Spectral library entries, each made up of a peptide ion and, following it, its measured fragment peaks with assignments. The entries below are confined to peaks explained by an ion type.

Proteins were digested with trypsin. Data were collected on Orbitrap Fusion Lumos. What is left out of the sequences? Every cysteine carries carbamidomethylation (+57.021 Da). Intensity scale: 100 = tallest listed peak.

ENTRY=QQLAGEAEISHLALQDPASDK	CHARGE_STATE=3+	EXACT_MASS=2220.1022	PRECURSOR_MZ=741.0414
mass/charge Rel. Int.   annotation
-----------------------------------
110.071     14          imm(H)
129.066     10          int(AG)
147.112     8           y1
239.113     14          b2-H2O
240.097     31          b2-NH3
257.124     12          b2
262.139     9           y2
349.171     17          y3
353.182     38          b3-NH3
371.154     11          int(DPAS)
424.219     8           b4-NH3
499.250     9           y5-H2O
517.261     100         y5
632.285     12          y6
760.346     9           y7
809.380     14          b8-H2O
873.429     19          y8
944.467     41          y9
1009.493    14          b10-H2O
1057.550    24          y10
1146.551    16          b11-H2O
1194.610    20          y11
1259.635    12          b12-H2O
1264.616    13          y12-NH3
1281.639    26          y12
1330.674    16          b13-H2O
1594.803    15          y15
1686.841    20          b16-H2O
1780.868    38          y17
1851.906    33          y18
1964.991    16          y19
Match confidence: almost certain

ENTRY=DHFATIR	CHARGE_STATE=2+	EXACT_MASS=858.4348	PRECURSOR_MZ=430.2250
mass/charge Rel. Int.   annotation
-----------------------------------
110.071     24          imm(H)
158.092     5           y1-NH3
175.119     21          y1
187.144     3           int(TI-CO)
215.139     4           int(TI)
225.098     26          a2
235.082     17          b2-H2O
253.093     77          b2
257.139     3           int(HF-CO)
271.176     6           y2-NH3
285.133     4           int(HF)
320.159     5           int(FAT)
372.223     4           y3-NH3
382.149     5           b3-H2O
389.250     8           y3
400.161     10          b3
460.287     46          y4
590.333     4           y5-NH3
607.355     100         y5
744.413     15          y6
859.437     7           parent
Match confidence: almost certain

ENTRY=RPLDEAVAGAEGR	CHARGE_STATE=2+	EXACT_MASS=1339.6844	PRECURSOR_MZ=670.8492
mass/charge Rel. Int.   annotation
-----------------------------------
157.108     2           y1-H2O
175.119     2           y1
232.140     4           y2
482.271     4           b4
662.341     10          parent-NH3++
730.382     2           y8
781.424     1           b7
859.423     6           y9
909.481     1           b9
974.449     2           y10
1087.536    1           y11
1109.558    3           b11
1184.588    5           y12
1340.689    100         parent
Match confidence: almost certain